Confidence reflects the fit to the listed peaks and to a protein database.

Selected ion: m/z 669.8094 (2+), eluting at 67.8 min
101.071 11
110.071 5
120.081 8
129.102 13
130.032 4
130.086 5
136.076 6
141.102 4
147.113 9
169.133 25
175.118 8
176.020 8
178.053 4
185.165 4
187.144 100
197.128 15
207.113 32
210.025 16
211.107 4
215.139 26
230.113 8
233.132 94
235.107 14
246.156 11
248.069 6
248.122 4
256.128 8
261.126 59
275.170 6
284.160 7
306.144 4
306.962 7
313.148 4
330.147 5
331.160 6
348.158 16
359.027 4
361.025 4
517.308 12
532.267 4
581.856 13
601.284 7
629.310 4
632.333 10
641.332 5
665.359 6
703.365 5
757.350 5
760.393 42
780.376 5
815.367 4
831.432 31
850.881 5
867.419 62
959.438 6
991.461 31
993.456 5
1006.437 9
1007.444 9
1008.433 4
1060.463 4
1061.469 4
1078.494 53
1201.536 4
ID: M(+15.99)LSC(+57.02)AGADRLQT
Estimated confidence: confident, 99%
Molecular formula: C52H91N17O20S2
Monoisotopic mass: 1337.6068 Da
Precursor error: -1.9 ppm
Intensity explained: 45%
Precursor neutral mass: 1337.604 Da
Annotated peaks:
  233.132 a2+
  261.126 b2+
  1078.494 y10+
  760.393 y7+
  991.461 y9+
  831.432 y8+
  348.158 b3+
  197.128 b2-CH4SO+
  517.308 y4+
  101.071 imm(Q)
  632.333 y5+
  230.113 y2-H2O+
  284.160 b3-CH4SO+
  248.069 int(SC(+57.02))
  330.147 b3-H2O+
  703.365 y6+
  1061.469 y10-NH3+
  248.122 y2+
  1201.536 b11-H2O+

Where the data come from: Species sampled: Homo sapiens. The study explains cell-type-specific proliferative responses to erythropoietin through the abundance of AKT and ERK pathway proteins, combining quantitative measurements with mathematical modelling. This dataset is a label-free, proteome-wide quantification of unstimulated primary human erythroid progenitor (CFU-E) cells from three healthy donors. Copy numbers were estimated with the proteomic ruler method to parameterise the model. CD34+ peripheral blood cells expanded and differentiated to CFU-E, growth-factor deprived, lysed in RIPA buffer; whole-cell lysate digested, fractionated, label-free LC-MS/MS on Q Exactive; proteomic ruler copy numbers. Sample conditions: strain: primary erythroid progenitor (CFU-E) cells; material: whole cell lysate; clinical group: healthy donor; treatment: unstimulated, growth factor deprived; method: label-free LC-MS/MS, Q Exactive. Dissociation method: HCD.